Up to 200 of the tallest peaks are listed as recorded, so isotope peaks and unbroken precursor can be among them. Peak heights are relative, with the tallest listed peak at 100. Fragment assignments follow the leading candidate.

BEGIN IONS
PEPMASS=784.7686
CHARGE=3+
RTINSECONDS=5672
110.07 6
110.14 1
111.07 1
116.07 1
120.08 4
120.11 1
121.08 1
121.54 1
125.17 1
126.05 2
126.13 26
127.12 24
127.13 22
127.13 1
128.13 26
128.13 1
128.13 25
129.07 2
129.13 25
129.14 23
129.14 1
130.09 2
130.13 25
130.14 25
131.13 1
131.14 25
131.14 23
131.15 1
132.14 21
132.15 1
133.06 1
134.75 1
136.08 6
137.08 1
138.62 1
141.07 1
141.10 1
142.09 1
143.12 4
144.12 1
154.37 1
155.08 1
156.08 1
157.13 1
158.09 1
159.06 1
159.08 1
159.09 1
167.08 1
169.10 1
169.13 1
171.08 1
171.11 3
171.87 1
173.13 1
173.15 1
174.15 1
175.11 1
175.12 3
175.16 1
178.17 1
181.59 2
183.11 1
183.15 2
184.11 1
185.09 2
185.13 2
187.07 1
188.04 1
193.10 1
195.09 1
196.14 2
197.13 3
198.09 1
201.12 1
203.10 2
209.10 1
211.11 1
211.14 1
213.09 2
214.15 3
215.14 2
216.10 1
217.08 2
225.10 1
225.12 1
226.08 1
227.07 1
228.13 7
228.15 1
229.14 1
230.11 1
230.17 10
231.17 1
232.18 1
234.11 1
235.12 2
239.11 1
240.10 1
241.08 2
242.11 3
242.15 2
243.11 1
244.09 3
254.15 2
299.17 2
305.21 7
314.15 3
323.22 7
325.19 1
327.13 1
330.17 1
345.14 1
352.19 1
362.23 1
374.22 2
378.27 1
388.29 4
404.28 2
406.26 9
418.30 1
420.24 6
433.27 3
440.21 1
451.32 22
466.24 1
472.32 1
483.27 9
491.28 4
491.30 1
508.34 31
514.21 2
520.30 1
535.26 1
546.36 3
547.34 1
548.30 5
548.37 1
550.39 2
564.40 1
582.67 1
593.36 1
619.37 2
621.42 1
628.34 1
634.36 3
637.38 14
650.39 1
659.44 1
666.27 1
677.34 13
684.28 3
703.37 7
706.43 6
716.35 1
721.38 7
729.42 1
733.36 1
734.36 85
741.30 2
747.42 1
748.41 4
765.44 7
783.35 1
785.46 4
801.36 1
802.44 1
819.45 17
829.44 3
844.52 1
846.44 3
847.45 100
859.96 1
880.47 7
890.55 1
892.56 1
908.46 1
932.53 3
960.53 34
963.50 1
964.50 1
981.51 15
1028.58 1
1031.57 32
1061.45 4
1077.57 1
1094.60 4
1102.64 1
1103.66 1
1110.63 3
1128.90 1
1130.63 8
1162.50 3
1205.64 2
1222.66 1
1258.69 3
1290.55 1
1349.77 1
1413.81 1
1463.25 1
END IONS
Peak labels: y1+ +K(+304.21) (451.32), y2+ +G (508.34), y3+ +E (637.38), y4+ +Q (765.44), y5+ +D (880.47), y6+ +T (981.51), y7+ +I (1094.60), y8+ +Q (1222.66), b1+ +(+304.21)-D (420.24), b2+ +A (491.28), b3+ +G (548.30), b4+ +E (677.34), b5+ +G (734.36), b6+ +L (847.45), b7+ +L (960.53), b8+ +A (1031.57), b9+ +V (1130.63), b10+ +Q (1258.69), y3-H2O+ (619.37), y4-H2O+ (747.42), y4-NH3+ (748.41), y4-H2O++ (374.22), y6-H2O+ (963.50), y6-NH3+ (964.50), y7-NH3+ (1077.57), y8-NH3+ (1205.64), b5-H2O+ (716.35), b6-H2O+ (829.44), a3+ (520.30), a6+ (819.45), a7+ (932.53), a9+ (1102.64), AG internal (129.07), GL-CO internal (143.12), LA-CO internal (157.13), GE-CO internal (159.08), GL internal (171.11), LA internal (185.13), GE internal (187.07), IT-H2O internal (197.13), QI-CO internal (214.15), IT internal (215.14), DQ-CO internal (216.10), TD internal (217.08), VQ internal (228.13), QI internal (242.15), DQ internal (244.09), AVQ internal (299.17), TDQ-H2O internal (327.13), ITD internal (330.17), TDQ internal (345.14), whole tag (305.21), reporter (126.13), reporter (127.12), reporter (127.13), reporter (127.13), reporter (128.13), reporter (128.13), reporter (128.13), reporter (129.13), reporter (129.14), reporter (129.14), reporter (130.13), reporter (130.14), reporter (131.13), reporter (131.14), reporter (131.14), reporter (131.15), reporter (132.14), reporter (132.15), GL-CO internal 13C (144.12), VQ internal 13C (229.14)
Proposed peptide: (+304.21)-DAGEGLLAVQITDQEGK(+304.21)
Reliability: 99%
Modified residues: a TMTpro tag on the N-terminus and a TMTpro tag on K17
Elemental formula: C89[13C]14H172N22[15N]4O35
Monoisotopic mass: 2351.2829 Da
Error: +0.4 ppm
Matched intensity: 78%
Bonds covered: 16 of 16
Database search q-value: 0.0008
Residues the ladder does not order: none

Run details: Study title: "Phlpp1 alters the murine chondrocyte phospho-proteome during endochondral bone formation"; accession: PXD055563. Derived from Mus musculus. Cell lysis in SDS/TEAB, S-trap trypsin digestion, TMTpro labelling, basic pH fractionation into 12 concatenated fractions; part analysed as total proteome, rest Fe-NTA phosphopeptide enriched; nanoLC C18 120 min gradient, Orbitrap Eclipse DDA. Conditions of this sample: material: chondrocytes; extract: total protein (unenriched); fraction: 09. The protein sample was treated with trypsin for digestion.